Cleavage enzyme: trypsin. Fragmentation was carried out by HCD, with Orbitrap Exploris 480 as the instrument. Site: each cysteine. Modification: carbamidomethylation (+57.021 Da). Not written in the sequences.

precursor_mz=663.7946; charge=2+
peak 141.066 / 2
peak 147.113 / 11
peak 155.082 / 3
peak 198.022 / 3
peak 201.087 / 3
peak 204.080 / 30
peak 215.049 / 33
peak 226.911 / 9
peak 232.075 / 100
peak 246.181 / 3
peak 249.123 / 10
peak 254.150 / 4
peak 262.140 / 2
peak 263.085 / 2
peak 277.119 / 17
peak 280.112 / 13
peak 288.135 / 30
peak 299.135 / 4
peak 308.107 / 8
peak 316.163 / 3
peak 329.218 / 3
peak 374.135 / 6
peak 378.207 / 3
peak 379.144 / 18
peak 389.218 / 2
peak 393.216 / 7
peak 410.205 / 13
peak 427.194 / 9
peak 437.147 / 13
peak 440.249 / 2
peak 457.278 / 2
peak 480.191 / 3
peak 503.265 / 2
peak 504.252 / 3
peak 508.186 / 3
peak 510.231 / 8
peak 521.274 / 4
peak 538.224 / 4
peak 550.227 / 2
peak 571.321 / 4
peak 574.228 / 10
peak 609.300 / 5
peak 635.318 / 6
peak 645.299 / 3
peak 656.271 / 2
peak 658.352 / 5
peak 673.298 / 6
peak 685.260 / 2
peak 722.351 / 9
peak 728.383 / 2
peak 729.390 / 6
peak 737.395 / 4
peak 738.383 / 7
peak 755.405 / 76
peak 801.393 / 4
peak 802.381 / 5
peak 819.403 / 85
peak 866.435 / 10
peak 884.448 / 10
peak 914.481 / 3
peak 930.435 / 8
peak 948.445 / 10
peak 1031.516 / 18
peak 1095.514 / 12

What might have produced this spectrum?
ACFEPSNQM[+15.9949]VK
P(correct): 99%

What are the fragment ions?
{"y(1)": 147.113, "a(2)": 204.080, "b(2)": 232.075, "y(2)": 246.181, "internal FE-28": 249.123, "internal FE": 277.119, "internal CF-28": 280.112, "internal PSN": 299.135, "internal CF": 308.107, "y(3)-64": 329.218, "y(7)-64^2": 378.207, "b(3)": 379.144, "y(3)": 393.216, "y(7)^2": 410.205, "internal PSNQ": 427.194, "internal CFE": 437.147, "y(4)-64": 457.278, "a(4)": 480.191, "y(4)-18": 503.265, "y(4)-17": 504.252, "b(4)": 508.186, "y(4)": 521.274, "y(5)-64": 571.321, "internal PSNQM[+15.9949]": 574.228, "y(5)": 635.318, "y(6)-64": 658.352, "internal PSNQM[+15.9949]V": 673.298, "y(6)": 722.351, "y(7)-64": 755.405, "y(7)-18": 801.393, "y(7)-17": 802.381, "y(7)": 819.403, "y(8)-64": 884.448, "y(8)-18": 930.435, "y(8)": 948.445, "y(9)-64": 1031.516, "y(9)": 1095.514}

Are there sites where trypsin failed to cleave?
None were missed.

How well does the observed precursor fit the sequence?
Calculated m/z 663.7945 implies an error of +0.2 ppm.